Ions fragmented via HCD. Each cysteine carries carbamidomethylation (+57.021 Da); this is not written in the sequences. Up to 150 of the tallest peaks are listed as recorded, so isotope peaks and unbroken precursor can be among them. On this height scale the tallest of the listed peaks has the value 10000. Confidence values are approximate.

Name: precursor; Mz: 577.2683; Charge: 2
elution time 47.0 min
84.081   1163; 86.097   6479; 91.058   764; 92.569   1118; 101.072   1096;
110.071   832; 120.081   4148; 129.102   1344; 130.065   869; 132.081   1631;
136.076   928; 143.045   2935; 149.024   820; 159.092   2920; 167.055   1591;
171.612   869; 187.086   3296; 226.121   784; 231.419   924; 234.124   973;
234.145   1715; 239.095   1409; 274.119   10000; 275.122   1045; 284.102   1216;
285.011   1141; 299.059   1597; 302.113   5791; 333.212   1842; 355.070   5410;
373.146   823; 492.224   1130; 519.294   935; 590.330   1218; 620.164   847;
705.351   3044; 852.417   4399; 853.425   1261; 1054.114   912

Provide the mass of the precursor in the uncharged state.
Computed: 1152.522 Da. Method: (m/z − 1.00728) × 2.

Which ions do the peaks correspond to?
234.145  y2
333.212  y3
519.294  y4
590.330  y5
705.351  y6
852.417  y7
302.113  b2
129.102  y1-18
284.102  b2-18
274.119  a2
84.081  immonium K-17
120.081  immonium F
159.092  immonium W
275.122  a2 isotope
853.425  y7 isotope

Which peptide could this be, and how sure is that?
* DWFDAWVSK (near certain)